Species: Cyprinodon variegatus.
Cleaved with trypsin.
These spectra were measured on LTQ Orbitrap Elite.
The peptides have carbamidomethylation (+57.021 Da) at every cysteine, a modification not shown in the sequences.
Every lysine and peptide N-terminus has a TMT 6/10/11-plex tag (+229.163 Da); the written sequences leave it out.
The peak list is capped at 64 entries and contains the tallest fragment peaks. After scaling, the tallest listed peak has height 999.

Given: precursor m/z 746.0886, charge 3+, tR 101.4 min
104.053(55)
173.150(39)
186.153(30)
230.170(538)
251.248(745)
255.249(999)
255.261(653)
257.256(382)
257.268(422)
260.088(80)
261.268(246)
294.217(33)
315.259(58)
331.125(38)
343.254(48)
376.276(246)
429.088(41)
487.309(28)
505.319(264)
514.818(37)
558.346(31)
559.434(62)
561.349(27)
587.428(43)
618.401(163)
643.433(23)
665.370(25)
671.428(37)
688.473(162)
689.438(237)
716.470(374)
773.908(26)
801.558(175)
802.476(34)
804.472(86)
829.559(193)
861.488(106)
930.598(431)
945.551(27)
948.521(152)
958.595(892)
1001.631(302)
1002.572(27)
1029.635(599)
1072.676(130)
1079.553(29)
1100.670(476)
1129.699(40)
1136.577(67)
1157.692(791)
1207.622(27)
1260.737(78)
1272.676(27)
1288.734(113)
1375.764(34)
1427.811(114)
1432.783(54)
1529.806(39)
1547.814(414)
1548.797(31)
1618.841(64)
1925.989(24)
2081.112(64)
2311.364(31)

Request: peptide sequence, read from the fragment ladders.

With m/z 746.0886 and charge 3+, the precursor has a neutral mass of 2235.244 Da.

The y ladder begins at 19.018 (water plus a proton) and is read from the C-terminus:
y1 376.276: +357.258 = K(+229.16)
y2 505.319: +129.043 = E
y3 618.401: +113.082 = L/I
y4 689.438: +71.037 = A
y5 804.472: +115.034 = D
y6 861.488: +57.016 = G
y7 948.521: +87.033 = S
y8 1079.553: +131.032 = M
y9 1136.577: +57.024 = G
y10 1207.622: +71.045 = A
End of the y ladder to MH+: 1028.63 = residues not identified by this step

Here is the b series, read from the N-terminus and starting from a proton (1.007):
b1 587.428: +586.421 = K(+229.16) with the terminal +229.16
b2 716.470: +129.042 = E
b3 829.559: +113.089 = L/I
b4 958.595: +129.036 = E
b5 1029.635: +71.040 = A
b6 1100.670: +71.035 = A
b7 1157.692: +57.022 = G
b8 1288.734: +131.042 = M
b9 1375.764: +87.030 = S
b10 1432.783: +57.019 = G
b11 1547.814: +115.031 = D
b12 1618.841: +71.027 = A
From the end of the b ladder to the whole peptide (MH+, less water): 599.40 = residues not identified by this step

The spectrum matches KELEAAGMSGDALEK, whose calculated mass is 2235.239 Da. Telling L from I takes more than these masses.

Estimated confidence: firm
Marked peaks: b4 at 958.595 | b7 at 1157.692 | b5 at 1029.635 | whole tag at 230.170 | b6 at 1100.670 | a4 at 930.598 | b11 at 1547.814 | b2 at 716.470 | y2 at 505.319 | y1 at 376.276 | y4 at 689.438 | b3 at 829.559 | a3 at 801.558 | y3 at 618.401 | a2 at 688.473 | y7 at 948.521 | a6 at 1072.676 | b8 at 1288.734 | y6 at 861.488 | y5 at 804.472 | int(SGD) at 260.088 | a8 at 1260.737 | y9 at 1136.577 | b12 at 1618.841 | a1 at 559.434 | imm(M) at 104.053 | b10 at 1432.783 | b1 at 587.428 | a7 at 1129.699 | b11-H2O at 1529.806 | int(SGDA) at 331.125 | y4-H2O at 671.428 | b9 at 1375.764 | b1++ at 294.217 | y8 at 1079.553 | y2-H2O at 487.309 | y10 at 1207.622